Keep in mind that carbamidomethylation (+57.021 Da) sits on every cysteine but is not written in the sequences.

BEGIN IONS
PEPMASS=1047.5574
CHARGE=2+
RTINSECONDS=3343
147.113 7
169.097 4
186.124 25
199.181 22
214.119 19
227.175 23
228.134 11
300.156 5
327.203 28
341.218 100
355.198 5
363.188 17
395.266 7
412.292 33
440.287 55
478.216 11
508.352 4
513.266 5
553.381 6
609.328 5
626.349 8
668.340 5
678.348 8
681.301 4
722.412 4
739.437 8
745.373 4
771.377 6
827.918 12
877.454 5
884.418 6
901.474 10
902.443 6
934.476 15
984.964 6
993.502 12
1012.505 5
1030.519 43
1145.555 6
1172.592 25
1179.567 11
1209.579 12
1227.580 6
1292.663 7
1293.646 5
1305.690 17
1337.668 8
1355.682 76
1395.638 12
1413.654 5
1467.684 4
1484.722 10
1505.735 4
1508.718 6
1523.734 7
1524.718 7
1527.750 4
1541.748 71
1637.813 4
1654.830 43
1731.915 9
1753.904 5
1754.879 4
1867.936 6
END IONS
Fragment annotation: y1 at 147.11, y3 at 363.19, y4 at 478.22, y7 at 745.37, y8 at 901.47, y9 at 1030.52, y10 at 1145.56, y12 at 1355.68, y12 2+ at 678.35, y13 at 1484.72, y14 at 1541.75, y14 2+ at 771.38, y15 at 1654.83, y15 2+ at 827.92, y16 at 1753.90, y16 2+ at 877.45, y17 at 1867.94, y17 2+ at 934.48, b2 at 227.18, b3 at 341.22, b4 at 440.29, b7 at 739.44, b16 at 1731.92, y9-H2O at 1012.51, y12-H2O at 1337.67, y14-H2O at 1523.73, y14-NH3 at 1524.72, y15-NH3 at 1637.81, b7-NH3 at 722.41, a2 at 199.18, a4 at 412.29, int(NV-CO) at 186.12, int(NV) at 214.12, int(IN) at 228.13, int(IGE) at 300.16, int(INV) at 327.20, int(PIDERG) at 668.34
Ranked matches: {"IINVIGEPIDERGPIDTDK": "almost certain, 99%"}
Formula: C91H152N24O32; Precursor error: -0.1 ppm; Cleavages seen: 13 of 18; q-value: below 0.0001; From protein: ATP synthase subunit beta, mitochondrial (ATPsynbeta, Q05825); Species: Drosophila melanogaster

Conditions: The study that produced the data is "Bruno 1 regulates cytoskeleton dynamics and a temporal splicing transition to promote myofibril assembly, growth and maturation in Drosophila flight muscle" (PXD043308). Species of origin: Drosophila melanogaster. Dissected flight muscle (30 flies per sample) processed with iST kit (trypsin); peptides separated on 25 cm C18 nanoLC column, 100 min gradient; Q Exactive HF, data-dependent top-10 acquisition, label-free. Experimental condition: material: flight muscle. For digestion, trypsin was used. Acquired on Q Exactive HF with HCD.